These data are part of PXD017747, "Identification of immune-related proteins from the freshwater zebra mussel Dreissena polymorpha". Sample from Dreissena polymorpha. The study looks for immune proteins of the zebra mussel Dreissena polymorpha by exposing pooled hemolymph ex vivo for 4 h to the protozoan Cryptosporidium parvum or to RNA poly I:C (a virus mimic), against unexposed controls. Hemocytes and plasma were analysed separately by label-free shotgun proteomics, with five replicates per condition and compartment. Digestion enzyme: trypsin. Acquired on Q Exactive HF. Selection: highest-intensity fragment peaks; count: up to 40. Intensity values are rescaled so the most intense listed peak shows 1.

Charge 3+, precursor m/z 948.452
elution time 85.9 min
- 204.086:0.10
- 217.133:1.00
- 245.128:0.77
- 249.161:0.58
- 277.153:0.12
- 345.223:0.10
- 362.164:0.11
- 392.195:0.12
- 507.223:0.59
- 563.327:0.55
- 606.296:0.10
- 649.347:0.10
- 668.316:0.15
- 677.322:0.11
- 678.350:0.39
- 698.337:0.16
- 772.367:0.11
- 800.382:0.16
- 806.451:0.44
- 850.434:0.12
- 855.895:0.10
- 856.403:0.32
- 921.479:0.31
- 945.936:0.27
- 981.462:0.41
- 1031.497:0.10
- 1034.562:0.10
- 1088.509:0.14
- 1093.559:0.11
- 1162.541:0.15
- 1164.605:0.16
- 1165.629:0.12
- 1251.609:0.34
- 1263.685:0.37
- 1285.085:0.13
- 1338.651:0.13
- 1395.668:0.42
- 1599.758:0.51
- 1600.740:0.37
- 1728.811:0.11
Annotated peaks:
y(3) +GLR: 345.223
y(5) +AF: 563.327
y(6) +D: 678.350
y(7) +K: 806.451
y(8) +D: 921.479
y(9) +I: 1034.562
y(11) +GC(+57.02): 1251.609
y(12) +S: 1338.651
y(13) +G: 1395.668
y(13)++: 698.337
y(15) +GF: 1599.758
y(15)++: 800.382
y(17)++ +YQ: 945.936
y(18)++ +A: 981.462
y(20)++ +DV: 1088.509
y(23)+++ +PFF: 856.403
b(2) +LY: 277.153
y(16)-NH3++: 855.895
a(2): 249.161
internal PF-CO: 217.133
internal PF: 245.128
internal PFF: 392.195
internal PFFD: 507.223
ID: LYPFFDVAYQGFGSGC(+57.02)IDKDAFGLR
Estimated confidence: near certain, 99%
Not ruled out: none in contention
Molecular formula: C133H187N31O37S; Theoretical neutral mass: 2842.3425 Da; Intensity explained: 76%; Neutral mass: 2842.334 Da